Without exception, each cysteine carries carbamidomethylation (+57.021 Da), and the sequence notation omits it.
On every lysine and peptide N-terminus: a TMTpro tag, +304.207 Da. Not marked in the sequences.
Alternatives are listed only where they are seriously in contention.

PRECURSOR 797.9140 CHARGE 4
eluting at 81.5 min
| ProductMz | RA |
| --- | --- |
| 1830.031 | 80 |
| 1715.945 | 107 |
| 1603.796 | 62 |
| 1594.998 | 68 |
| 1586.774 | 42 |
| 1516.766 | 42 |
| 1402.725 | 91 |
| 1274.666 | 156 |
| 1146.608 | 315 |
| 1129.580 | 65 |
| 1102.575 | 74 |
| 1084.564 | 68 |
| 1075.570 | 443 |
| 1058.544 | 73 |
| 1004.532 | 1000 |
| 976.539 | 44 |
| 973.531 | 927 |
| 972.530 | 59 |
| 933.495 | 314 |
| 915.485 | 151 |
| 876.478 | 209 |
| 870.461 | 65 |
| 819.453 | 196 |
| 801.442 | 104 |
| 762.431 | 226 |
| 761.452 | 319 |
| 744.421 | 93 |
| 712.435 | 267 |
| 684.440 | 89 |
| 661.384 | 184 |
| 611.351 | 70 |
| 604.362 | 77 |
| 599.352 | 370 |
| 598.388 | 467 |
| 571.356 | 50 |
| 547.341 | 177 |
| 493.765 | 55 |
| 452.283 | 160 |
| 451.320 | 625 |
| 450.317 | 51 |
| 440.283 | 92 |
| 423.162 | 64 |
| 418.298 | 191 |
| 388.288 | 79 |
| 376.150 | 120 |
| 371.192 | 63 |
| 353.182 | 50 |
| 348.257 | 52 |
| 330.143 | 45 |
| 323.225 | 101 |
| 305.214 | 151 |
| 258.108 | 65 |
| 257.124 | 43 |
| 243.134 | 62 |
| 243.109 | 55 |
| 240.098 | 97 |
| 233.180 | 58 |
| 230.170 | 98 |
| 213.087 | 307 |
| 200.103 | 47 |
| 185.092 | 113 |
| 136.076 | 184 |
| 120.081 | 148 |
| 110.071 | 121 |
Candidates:
* IEGGTGNAAAQQNSLEQLEPDYFK, 0.99
Modifications: only the fixed ones; Calculated mass: 3187.6283 Da; Precursor error: -0.4 ppm; Bonds covered: 20 of 23; Protein: Receptor-binding cancer antigen expressed on SiSo cells (Ebag9, Q5PQP2); Protein positions: 73-96; Species: Rattus norvegicus; Measured neutral mass: 3187.627 Da; Residues the ladder does not order: L15-L18
Explained peaks: 120.081 -> imm(F), 136.076 -> imm(Y), 185.092 -> internal PD-CO, 200.103 -> internal AQ, 213.087 -> internal PD, 240.098 -> internal EQ-H2O, 243.109 -> internal QN, 243.134 -> internal LE, 257.124 -> internal QQ, 258.108 -> internal EQ, 305.214 -> cleaved tag, 330.143 -> internal QNS, 353.182 -> internal LEQ-H2O, 371.192 -> internal LEQ, 376.150 -> internal PDY, 418.298 -> b1, 451.320 -> y1, 547.341 -> b2, 598.388 -> y2, 604.362 -> b3, 661.384 -> b4, 744.421 -> b5-H2O, 761.452 -> y3, 762.431 -> b5, 801.442 -> b6-H2O, 819.453 -> b6, 876.478 -> y4, 915.485 -> b7-H2O, 933.495 -> b7, 973.531 -> y5, 976.539 -> a8, 1004.532 -> b8, 1058.544 -> b9-NH3, 1075.570 -> b9, 1084.564 -> y6-H2O, 1102.575 -> y6, 1129.580 -> b10-NH3, 1146.608 -> b10, 1274.666 -> b11, 1402.725 -> b12, 1516.766 -> b13, 1586.774 -> b14-NH3, 1603.796 -> b14

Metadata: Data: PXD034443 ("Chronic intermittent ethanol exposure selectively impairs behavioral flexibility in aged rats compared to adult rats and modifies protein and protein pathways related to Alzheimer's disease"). Derived from Rattus norvegicus. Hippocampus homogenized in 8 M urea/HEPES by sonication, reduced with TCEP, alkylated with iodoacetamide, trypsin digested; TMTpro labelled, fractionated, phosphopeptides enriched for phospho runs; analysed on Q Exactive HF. Recorded for this sample: material: hippocampus; time: aged (70 weeks old at start); tmt mix: ethanol gavage and water gavage rats; fraction: 17. Proteolysis: trypsin. MS used: Q Exactive HF.